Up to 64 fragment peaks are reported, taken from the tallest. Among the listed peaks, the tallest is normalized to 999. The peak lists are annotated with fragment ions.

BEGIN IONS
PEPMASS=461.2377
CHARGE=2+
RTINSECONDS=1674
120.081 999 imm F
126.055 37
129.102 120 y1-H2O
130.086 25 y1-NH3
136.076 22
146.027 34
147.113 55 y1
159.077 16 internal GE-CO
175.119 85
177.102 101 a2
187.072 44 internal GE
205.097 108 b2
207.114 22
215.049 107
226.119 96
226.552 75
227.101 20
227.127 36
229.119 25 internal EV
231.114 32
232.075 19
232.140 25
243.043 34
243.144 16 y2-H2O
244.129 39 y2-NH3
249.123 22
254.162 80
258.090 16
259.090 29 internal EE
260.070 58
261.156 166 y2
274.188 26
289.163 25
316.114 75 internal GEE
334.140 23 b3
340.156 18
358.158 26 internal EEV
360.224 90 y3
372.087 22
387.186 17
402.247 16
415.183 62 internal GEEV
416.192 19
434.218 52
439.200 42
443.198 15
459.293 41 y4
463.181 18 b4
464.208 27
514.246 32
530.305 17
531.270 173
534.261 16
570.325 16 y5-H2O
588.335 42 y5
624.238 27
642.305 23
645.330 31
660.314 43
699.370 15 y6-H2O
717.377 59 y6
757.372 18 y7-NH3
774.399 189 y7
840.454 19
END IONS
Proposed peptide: FGEEVVNK (confidence 0.99)
Calculated mass: 920.4603 Da | Precursor error: +0.5 ppm | Source protein: Pyruvate synthase (CBS1_03525, A0ABX5QQZ5) | Taxon: Fervidobacterium changbaicum | Precursor neutral mass: 920.461 Da | Order not shown by the fragments: none

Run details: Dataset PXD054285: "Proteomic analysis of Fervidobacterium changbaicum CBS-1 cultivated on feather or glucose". Sample origin: Fervidobacterium changbaicum. Comparative shotgun proteomics of the thermophilic bacterium Fervidobacterium changbaicum CBS-1 grown anaerobically on chicken feather or glucose as sole carbon source. Cellular proteome and exoproteome were analysed to find enzymes involved in feather keratin degradation. Sample conditions: strain: CBS-1; genome: CP026721. Protease used: trypsin. The peptides were measured on Orbitrap Exploris 480.